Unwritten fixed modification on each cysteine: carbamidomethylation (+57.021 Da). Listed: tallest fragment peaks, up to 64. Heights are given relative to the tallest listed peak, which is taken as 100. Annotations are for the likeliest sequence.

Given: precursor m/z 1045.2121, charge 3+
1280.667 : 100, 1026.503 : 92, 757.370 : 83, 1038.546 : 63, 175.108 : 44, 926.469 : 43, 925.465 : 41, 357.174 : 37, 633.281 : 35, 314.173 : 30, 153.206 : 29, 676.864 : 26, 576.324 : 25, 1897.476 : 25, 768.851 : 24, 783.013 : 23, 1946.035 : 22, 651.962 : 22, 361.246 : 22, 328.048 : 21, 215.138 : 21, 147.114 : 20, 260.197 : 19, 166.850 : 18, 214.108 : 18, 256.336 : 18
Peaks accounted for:
147.114,y1
215.138,int(IT)
260.197,y2
314.173,int(LEA)
361.246,y3
576.324,b11++
757.370,b7
925.465,b9
926.469,y26+++
1026.503,y9
1038.546,b10
1280.667,b12
Rank 1: KDLEAAEPALLEAIESLNSITSNDFTTLK
Conf.: probable, 90%
Competing matches: n/a
Monoisotopic mass: 3132.6078 Da | Precursor mass error: +2.1 ppm | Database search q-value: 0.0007 | Precursor neutral mass: 3132.614 Da

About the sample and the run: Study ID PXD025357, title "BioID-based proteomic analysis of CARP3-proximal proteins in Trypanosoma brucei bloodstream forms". organism=Trypanosoma brucei. Experimental condition: material: cells; time: bloodstream form. Digestion was done with trypsin. Mass spectrometer: Q Exactive. These are deconvoluted peaks, so an ion of higher charge, the precursor included, can appear at its 1+ m/z.